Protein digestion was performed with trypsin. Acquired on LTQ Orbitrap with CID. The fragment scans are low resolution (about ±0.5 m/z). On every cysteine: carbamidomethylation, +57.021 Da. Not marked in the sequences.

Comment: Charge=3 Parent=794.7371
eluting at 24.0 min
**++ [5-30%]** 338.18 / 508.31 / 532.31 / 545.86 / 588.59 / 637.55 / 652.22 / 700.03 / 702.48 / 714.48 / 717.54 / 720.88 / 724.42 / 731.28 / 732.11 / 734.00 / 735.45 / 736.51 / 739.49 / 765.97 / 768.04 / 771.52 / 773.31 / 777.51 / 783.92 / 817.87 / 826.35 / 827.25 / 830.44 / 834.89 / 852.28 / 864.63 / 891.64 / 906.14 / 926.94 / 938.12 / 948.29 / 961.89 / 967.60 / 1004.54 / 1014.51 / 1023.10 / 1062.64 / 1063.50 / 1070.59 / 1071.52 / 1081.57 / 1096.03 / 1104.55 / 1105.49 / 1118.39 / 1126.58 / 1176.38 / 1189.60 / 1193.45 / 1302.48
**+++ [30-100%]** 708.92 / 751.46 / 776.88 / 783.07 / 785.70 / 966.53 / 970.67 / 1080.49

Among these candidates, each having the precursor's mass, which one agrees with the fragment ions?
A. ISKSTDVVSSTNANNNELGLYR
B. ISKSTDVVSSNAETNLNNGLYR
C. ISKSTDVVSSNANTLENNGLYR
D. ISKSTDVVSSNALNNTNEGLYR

D
Matched b and y ions per candidate: 14 for A, 16 for B, 17 for C and 22 for D.

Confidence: firm
Interpreted peaks:
mz,ion
338.18,y2
508.31,y4
652.22,b13++
700.03,b14-H2O++
708.92,b14++
731.28,b7
732.11,b7 M+1
751.46,y6
765.97,b15++
776.88,y14++
826.35,y15++
830.44,b8
852.28,y7
864.63,b17-H2O++
938.12,b18++
966.53,y8 or b19++
1004.54,b10
1023.10,b20++
1063.50,y9-NH3
1080.49,y9
1081.57,y9 M+1
1104.55,b21++
1118.39,b11
1189.60,b12
1193.45,y10